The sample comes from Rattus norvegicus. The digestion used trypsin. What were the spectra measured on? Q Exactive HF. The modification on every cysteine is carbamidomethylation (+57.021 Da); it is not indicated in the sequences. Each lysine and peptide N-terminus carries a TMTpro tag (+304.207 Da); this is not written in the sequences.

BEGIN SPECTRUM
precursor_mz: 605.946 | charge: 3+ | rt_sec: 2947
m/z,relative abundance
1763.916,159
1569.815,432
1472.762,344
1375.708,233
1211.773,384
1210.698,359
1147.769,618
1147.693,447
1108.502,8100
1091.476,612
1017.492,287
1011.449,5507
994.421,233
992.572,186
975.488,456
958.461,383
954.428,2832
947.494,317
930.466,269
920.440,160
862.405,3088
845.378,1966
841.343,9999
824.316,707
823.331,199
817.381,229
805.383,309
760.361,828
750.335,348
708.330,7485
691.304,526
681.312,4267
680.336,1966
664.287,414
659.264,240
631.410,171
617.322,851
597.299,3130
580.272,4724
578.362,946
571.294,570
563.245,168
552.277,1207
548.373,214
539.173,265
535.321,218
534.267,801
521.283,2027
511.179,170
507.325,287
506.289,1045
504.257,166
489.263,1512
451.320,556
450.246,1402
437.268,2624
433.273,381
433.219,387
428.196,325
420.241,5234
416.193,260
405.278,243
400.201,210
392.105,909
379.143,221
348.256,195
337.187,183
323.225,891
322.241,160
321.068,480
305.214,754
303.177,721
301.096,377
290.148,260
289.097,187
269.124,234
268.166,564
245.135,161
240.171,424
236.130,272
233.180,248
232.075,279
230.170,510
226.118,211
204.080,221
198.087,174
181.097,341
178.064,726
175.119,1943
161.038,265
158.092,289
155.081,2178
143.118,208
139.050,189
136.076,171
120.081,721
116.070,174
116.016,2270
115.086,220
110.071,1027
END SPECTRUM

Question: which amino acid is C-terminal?
It is arginine (R).

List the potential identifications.
DCQPGLCCAFQR (0.99)

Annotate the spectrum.
- 120.081: F immonium
- 155.081: internal PG
- 158.092: y1-NH3
- 175.119: y1
- 204.080: internal CA-CO
- 226.118: internal QP
- 232.075: internal CA
- 268.166: internal PGL
- 289.097: internal CQ
- 303.177: y2
- 305.214: intact tag
- 321.068: internal CC
- 379.143: internal CAF
- 392.105: internal CCA
- 420.241: b1
- 428.196: internal PGLC
- 433.219: y3-NH3
- 450.246: y3
- 504.257: y4-NH3
- 521.283: y4
- 539.173: internal CCAF
- 552.277: a2
- 580.272: b2
- 659.264: internal PGLCCA
- 664.287: y5-NH3
- 680.336: a3
- 681.312: y5
- 691.304: b3-NH3
- 708.330: b3
- 805.383: b4
- 824.316: y6-NH3
- 841.343: y6
- 845.378: b5-NH3
- 862.405: b5
- 947.494: a6
- 954.428: y7
- 958.461: b6-NH3
- 975.488: b6
- 994.421: y8-NH3
- 1011.449: y8
- 1091.476: y9-NH3
- 1108.502: y9

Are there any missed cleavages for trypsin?
None were missed.

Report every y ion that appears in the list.
y1, y2, y3, y4, y5, y6, y7, y8 and y9.

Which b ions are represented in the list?
b1, b2, b3, b4, b5 and b6.

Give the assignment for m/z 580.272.
m/z 580.272 is b2: the first 2 residues (DC), charge 1+.